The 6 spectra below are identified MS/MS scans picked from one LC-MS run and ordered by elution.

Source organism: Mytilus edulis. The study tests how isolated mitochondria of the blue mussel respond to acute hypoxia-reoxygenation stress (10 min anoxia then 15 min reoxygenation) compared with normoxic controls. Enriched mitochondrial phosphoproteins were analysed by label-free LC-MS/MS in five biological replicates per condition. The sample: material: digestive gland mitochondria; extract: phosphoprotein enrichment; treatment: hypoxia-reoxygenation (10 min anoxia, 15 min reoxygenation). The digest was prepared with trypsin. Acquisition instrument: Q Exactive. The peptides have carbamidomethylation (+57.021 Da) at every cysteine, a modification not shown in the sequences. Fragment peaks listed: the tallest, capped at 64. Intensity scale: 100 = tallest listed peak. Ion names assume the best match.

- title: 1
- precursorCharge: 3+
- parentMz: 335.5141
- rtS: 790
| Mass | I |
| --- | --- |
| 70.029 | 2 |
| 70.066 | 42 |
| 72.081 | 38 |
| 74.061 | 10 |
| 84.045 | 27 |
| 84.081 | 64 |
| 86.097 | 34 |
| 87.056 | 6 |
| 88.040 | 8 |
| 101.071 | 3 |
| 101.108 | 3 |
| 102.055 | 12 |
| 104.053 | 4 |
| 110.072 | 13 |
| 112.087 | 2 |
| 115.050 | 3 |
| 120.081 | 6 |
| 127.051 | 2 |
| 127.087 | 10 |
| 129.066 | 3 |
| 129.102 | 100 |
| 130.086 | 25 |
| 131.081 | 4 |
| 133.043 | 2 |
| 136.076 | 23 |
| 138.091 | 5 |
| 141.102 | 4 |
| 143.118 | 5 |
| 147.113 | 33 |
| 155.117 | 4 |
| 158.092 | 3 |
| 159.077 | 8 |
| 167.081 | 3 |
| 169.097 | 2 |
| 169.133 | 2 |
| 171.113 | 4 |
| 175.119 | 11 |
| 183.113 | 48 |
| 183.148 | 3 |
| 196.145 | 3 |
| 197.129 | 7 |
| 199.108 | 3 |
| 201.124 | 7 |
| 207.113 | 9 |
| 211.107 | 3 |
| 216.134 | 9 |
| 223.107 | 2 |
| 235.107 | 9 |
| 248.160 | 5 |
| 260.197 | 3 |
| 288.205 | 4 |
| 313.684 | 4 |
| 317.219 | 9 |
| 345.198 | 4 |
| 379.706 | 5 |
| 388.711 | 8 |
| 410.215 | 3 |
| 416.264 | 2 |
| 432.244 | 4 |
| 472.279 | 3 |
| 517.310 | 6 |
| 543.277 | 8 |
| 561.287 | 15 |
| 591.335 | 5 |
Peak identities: y1 147.113, y1^2 74.061, y2 260.197, y3 317.219, y4 432.244, y5 561.287, y6^2 345.198, y7^2 388.711, y1-H2O 129.102, y1-NH3 130.086, y5-H2O 543.277, y7-H2O^2 379.706, b2-H2O 211.107, a1 102.055, a2 201.124, Imm-V 72.081, Imm-E-H2O 84.045, Imm-K-NH3 84.081, Imm-L/I 86.097, Imm-D 88.040, Imm-K 101.108
Best candidate: EVSKEDGLK
ID confidence: high
Mods: none | Chemical formula: C42H73N11O17 | Theoretical neutral mass: 1003.5186 Da | Share of listed intensity explained: 58% | Backbone bonds with an ion: 7 of 8 | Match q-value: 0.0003 | Precursor neutral mass: 1003.520 Da

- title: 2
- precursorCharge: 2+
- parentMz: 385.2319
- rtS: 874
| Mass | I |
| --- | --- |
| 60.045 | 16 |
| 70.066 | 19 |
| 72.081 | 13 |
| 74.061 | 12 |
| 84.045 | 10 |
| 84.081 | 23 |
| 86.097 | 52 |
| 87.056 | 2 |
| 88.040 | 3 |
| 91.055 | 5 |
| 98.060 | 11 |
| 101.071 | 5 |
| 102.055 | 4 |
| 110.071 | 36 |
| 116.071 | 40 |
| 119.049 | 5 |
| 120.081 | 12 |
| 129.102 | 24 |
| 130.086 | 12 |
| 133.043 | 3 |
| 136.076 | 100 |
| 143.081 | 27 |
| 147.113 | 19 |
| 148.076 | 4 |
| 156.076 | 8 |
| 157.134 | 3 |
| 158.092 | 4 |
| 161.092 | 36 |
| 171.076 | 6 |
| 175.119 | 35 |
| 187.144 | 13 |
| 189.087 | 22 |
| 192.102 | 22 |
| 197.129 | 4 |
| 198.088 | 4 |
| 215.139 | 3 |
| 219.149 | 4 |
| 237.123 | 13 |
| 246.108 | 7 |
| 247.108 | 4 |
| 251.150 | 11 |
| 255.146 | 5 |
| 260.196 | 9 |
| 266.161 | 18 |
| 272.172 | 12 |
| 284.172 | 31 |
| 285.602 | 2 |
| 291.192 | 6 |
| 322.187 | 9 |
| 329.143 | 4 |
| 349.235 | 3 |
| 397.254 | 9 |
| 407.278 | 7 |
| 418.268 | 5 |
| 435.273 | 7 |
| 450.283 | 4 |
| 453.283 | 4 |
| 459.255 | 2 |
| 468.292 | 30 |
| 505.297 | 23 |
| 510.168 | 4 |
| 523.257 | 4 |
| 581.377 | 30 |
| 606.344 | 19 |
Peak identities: y1 147.113, y2 284.172, y3 397.254, y4 468.292, y5 581.377, y5^2 291.192, b2 189.087, y1-H2O 129.102, y1-NH3 130.086, y2-H2O 266.161, y4-H2O 450.283, b2-H2O 171.076, a1 60.045, a2 161.092, int(ALH) 322.187, int(LALH) 435.273, Imm-T 74.061, Imm-K-NH3 84.081, Imm-L/I 86.097, Imm-H 110.071
Best candidate: STLALHK
ID confidence: high
Mods: none | Chemical formula: C34H60N10O10 | Theoretical neutral mass: 768.4494 Da | Share of listed intensity explained: 44% | Backbone bonds with an ion: 5 of 6 | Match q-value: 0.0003 | Precursor neutral mass: 768.449 Da

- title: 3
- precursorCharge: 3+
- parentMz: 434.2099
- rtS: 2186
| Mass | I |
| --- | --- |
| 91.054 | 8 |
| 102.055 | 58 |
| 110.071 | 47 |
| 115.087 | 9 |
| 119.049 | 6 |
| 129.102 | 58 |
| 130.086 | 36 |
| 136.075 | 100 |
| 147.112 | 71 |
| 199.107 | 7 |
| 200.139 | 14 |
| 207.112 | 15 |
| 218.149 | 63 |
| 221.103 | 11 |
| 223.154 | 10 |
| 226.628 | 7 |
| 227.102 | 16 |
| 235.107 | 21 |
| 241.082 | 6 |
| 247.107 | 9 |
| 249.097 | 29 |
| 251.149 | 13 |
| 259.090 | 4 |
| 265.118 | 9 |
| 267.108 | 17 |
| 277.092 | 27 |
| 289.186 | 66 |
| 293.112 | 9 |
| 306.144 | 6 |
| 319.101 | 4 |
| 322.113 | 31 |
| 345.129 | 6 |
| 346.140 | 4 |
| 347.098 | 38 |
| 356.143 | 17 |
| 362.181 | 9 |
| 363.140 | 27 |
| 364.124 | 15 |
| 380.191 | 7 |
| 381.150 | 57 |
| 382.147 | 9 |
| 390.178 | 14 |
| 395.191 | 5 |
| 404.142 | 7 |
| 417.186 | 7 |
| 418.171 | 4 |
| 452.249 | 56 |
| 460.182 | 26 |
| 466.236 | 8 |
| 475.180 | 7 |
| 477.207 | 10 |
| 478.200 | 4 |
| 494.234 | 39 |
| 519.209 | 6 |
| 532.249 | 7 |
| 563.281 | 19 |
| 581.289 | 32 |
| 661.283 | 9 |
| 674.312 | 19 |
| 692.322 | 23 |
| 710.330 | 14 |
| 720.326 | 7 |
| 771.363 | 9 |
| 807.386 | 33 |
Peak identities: y1 147.112, y2 218.149, y3 289.186, y4 452.249, y4^2 226.628, y5 581.289, y6 710.330, y7 807.386, b3 381.150, b4 494.234, b6 720.326, y1-H2O 129.102, y1-NH3 130.086, y2-H2O 200.139, y5-H2O 563.281, y6-H2O 692.322, y7-H2O^2 395.191, b3-H2O 363.140, b3-NH3 364.124, b4-NH3 477.207, a4 466.236, int(PE-CO) 199.107, int(YA-CO) 207.112, int(HL-CO) 223.154, int(PE) 227.102, int(YA) 235.107, int(EE-H2O) 241.082, int(EH-H2O) 249.097, int(HL) 251.149, int(EE) 259.090, int(EY-CO) 265.118, int(EH) 267.108, int(EY) 293.112, int(YAA) 306.144, int(PEE) 356.143, int(EHL-H2O) 362.181, int(EHL) 380.191, int(PEEY) 519.209, int(PEEYAA) 661.283, Imm-E 102.055, Imm-H 110.071, Imm-Y 136.075
Best candidate: NEHLPEEYAAK
ID confidence: high
Mods: none | Chemical formula: C57H85N15O20 | Theoretical neutral mass: 1299.6095 Da | Share of listed intensity explained: 80% | Backbone bonds with an ion: 8 of 10 | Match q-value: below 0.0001 | Precursor neutral mass: 1299.608 Da

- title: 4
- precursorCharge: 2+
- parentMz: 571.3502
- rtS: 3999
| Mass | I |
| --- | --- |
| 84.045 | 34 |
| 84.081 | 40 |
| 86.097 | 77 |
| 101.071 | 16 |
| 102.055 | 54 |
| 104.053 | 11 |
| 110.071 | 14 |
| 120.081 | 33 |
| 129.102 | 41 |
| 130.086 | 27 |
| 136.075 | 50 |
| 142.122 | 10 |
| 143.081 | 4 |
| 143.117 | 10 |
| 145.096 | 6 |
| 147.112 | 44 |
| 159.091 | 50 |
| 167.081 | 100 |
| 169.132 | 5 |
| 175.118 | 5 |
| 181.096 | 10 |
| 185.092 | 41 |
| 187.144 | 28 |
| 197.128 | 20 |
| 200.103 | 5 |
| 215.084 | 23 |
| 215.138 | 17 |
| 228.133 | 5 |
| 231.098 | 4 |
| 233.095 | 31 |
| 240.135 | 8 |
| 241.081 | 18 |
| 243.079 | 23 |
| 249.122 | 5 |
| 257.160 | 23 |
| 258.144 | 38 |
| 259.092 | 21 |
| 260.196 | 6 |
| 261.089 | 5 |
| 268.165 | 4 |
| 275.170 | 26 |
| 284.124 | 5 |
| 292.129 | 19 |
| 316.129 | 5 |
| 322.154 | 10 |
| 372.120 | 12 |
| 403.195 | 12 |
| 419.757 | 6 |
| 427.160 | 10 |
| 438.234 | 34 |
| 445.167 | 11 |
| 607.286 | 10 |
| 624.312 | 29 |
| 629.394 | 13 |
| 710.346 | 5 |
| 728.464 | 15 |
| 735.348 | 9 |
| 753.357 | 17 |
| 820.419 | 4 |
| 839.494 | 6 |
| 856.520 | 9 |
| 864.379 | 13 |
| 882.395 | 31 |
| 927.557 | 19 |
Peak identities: y1 147.112, y2 260.196, y5 629.394, y6 728.464, y7 856.520, y8 927.557, b2 215.138, y1-H2O 129.102, y1-NH3 130.086, y7-NH3 839.494, b2-H2O 197.128, b3-H2O 268.165, a2 187.144, Imm-Q-NH3 84.045, Imm-K-NH3 84.081, Imm-L/I 86.097, Imm-Q 101.071
Best candidate: LTAQVQQLIK
ID confidence: high
Mods: none | Chemical formula: C51H92N14O15 | Theoretical neutral mass: 1140.6867 Da | Share of listed intensity explained: 32% | Backbone bonds with an ion: 6 of 9 | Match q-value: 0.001 | Precursor neutral mass: 1140.686 Da
Likely co-fragmented peptide: EMEEWYQK [z=2] - b2 261.089, y2 275.170, y3 438.234, y4 624.312, y5 753.357, y6 882.395

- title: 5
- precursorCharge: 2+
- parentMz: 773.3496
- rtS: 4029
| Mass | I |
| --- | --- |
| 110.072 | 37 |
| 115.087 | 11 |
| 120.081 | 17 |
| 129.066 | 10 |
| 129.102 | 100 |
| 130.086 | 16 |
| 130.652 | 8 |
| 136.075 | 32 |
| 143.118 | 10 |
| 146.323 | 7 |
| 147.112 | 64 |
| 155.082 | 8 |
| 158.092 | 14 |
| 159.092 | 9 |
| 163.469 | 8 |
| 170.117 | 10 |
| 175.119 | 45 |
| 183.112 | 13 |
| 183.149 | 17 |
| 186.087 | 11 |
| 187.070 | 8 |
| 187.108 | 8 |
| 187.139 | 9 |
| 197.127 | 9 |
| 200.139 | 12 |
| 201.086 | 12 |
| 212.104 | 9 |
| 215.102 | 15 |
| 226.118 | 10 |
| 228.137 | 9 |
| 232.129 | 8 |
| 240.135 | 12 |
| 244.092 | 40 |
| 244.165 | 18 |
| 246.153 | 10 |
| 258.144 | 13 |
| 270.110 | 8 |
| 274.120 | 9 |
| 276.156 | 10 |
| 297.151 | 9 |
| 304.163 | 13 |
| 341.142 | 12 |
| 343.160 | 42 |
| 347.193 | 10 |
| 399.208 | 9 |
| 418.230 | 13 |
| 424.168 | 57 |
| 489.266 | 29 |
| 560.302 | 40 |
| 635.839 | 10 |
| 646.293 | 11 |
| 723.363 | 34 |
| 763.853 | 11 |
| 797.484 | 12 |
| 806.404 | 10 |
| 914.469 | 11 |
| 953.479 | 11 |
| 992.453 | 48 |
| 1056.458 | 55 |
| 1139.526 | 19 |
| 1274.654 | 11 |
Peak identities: y1 147.112, y2 276.156, y3 347.193, y4 418.230, y5 489.266, y6 560.302, y7 723.363, y10 1056.458, b2 215.102, b3 343.160, y1-H2O 129.102, y1-NH3 130.086, y2-H2O 258.144, y8-CH4SO 806.404, a2 187.108, Imm-F 120.081, Imm-Y 136.075
Best candidate: VDQFGEM(+15.99)YAAAAEK
ID confidence: high
Mods: oxidation on M7 | Chemical formula: C67H100N16O24S | Theoretical neutral mass: 1544.6817 Da | Share of listed intensity explained: 44% | Backbone bonds with an ion: 10 of 13 | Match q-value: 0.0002 | Precursor neutral mass: 1544.685 Da

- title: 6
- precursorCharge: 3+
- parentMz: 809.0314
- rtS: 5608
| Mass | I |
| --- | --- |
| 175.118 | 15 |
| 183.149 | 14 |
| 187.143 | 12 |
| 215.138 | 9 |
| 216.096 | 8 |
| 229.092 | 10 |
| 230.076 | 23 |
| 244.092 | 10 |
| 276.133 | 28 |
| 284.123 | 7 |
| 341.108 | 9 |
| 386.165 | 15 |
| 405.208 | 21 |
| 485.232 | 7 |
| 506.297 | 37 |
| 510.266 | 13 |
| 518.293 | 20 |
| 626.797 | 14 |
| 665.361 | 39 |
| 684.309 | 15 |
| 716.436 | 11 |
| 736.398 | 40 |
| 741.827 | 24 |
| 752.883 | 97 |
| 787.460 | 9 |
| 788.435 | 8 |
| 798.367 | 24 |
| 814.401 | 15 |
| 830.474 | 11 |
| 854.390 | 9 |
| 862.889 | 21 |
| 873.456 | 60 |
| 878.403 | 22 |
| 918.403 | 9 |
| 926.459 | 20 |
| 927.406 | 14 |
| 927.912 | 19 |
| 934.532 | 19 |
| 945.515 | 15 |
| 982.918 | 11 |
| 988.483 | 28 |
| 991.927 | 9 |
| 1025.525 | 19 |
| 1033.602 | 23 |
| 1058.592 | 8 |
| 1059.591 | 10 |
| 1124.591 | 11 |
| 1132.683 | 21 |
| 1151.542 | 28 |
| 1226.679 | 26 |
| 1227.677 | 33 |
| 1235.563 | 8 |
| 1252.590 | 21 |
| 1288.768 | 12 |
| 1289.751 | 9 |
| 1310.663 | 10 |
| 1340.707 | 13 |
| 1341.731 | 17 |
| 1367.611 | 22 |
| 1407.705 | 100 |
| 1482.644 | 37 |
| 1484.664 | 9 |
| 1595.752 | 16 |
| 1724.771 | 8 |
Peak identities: y1 175.118, y3 405.208, y4 518.293, y5 665.361, y6 736.398, y7 873.456, y8 988.483, y9 1151.542, y10 1252.590, y10^2 626.797, y11 1367.611, y11^2 684.309, y12 1482.644, y12^2 741.827, y13^2 798.367, y14 1724.771, y14^2 862.889, y15^2 927.406, y16^2 991.927, b2 215.138, y10-NH3 1235.563, y15-H2O^2 918.403, y16-H2O^2 982.918, a2 187.143, int(TN) 216.096, int(NN) 229.092, int(NE) 244.092, y15^2 isotope 927.912
Best candidate: ITNNEEEIDDTYDHAFLTER
ID confidence: high
Mods: none | Chemical formula: C103H153N27O41 | Theoretical neutral mass: 2424.0717 Da | Share of listed intensity explained: 43% | Backbone bonds with an ion: 16 of 19 | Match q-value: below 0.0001 | Precursor neutral mass: 2424.072 Da